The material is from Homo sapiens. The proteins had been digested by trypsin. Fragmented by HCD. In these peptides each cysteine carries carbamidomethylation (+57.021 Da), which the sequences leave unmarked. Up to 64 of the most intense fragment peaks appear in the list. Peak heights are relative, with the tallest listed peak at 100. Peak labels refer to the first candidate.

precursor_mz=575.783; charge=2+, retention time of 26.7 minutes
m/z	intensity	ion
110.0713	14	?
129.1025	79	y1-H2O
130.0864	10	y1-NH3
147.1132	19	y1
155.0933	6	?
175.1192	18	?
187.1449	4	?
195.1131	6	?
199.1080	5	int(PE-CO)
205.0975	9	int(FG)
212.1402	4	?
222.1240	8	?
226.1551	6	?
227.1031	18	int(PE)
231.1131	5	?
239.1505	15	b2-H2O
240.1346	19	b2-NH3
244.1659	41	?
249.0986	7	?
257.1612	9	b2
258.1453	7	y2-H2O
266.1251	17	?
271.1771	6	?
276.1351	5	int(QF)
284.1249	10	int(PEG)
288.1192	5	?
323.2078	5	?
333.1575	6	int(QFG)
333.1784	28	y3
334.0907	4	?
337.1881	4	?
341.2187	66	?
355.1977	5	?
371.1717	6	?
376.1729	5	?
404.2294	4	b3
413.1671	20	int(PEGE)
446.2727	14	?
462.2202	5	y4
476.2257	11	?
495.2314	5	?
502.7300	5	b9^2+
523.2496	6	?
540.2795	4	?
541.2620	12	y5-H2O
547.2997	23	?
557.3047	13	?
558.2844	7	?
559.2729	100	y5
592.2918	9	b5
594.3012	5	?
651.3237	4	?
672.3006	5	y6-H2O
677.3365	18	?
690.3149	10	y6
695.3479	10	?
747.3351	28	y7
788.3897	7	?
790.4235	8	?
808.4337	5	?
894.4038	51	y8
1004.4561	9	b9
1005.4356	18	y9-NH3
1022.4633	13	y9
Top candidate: KQFGMPEGEK (99%)
Elemental formula: C50H79N13O16S
Calculated mass: 1149.5488 Da
Protein's organism: Homo sapiens